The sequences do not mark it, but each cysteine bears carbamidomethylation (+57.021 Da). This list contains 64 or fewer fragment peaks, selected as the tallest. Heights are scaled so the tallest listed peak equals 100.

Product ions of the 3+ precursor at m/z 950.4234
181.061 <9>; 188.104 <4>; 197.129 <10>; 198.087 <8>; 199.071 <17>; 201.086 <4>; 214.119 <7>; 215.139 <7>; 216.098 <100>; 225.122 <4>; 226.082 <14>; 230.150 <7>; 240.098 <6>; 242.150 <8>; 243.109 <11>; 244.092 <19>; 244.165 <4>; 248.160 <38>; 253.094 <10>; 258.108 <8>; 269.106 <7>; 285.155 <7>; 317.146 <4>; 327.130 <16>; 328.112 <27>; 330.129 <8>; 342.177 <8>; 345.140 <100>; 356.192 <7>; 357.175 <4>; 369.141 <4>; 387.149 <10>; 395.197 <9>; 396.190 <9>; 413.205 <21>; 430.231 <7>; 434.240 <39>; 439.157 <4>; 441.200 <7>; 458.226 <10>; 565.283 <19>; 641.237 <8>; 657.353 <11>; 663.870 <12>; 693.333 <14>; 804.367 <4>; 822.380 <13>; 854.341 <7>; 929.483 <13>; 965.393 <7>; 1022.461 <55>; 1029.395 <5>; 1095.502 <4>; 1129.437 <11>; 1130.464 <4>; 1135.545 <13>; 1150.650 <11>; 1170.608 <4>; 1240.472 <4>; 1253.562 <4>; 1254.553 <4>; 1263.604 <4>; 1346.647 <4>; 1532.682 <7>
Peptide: TNEIQNVAMHDGEM[Oxidation]QIAEEQMWTK
Match confidence: fairly confident
Other possibilities: TNEIQNVAM[Oxidation]HDGEMQIAEEQMWTK (doubtful)
Modified residues: oxidation on M14
Formula: C118H185N33O43S3
Calculated monoisotopic mass: 2848.2466 Da
Intensity explained: 78%
Cleavages seen: 12 of 23
Measured neutral mass: 2848.248 Da
Residues the ladder does not order: T1-N2, Q5-D11, G12-M14, A17-E18, T23-K24
Assignments (first sequence): [(248.160, "y(2)"), (434.240, "y(3)"), (565.283, "y(4)"), (693.333, "y(5)"), (822.380, "y(6)"), (1022.461, "y(8)"), (1135.545, "y(9)"), (1263.604, "y(10)"), (216.098, "b(2)"), (345.140, "b(3)"), (458.226, "b(4)"), (1253.562, "b(11)"), (230.150, "y(2)-18"), (804.367, "y(6)-18"), (1346.647, "y(11)-64"), (198.087, "b(2)-18"), (199.071, "b(2)-17"), (327.130, "b(3)-18"), (328.112, "b(3)-17"), (441.200, "b(4)-17"), (188.104, "a(2)"), (317.146, "a(3)"), (430.231, "a(4)"), (201.086, "internal-AE"), (214.119, "internal-NV"), (226.082, "internal-NE-18"), (240.098, "internal-EQ-18"), (242.150, "internal-IQ"), (243.109, "internal-QN"), (244.092, "internal-NE"), (253.094, "internal-HD"), (258.108, "internal-EQ"), (269.106, "internal-MH"), (285.155, "internal-NVA"), (330.129, "internal-AEE"), (342.177, "internal-QNV"), (356.192, "internal-IQN"), (357.175, "internal-NEI"), (369.141, "internal-EEQ-18"), (387.149, "internal-EEQ"), (439.157, "internal-HDGE")]

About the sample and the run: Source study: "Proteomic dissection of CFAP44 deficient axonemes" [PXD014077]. This one is from Leishmania mexicana MHOM/GT/2001/U1103. Sample conditions: strain: MHOM/GT/2001/U1103 Cas9 T7; material: flagellar skeletons (axonemes) of promastigotes; genotype: parental (Cas9 T7); extract: detergent- and salt-insoluble flagellar skeleton fraction. Digestion was done with trypsin. Spectra were recorded on Q Exactive using HCD fragmentation.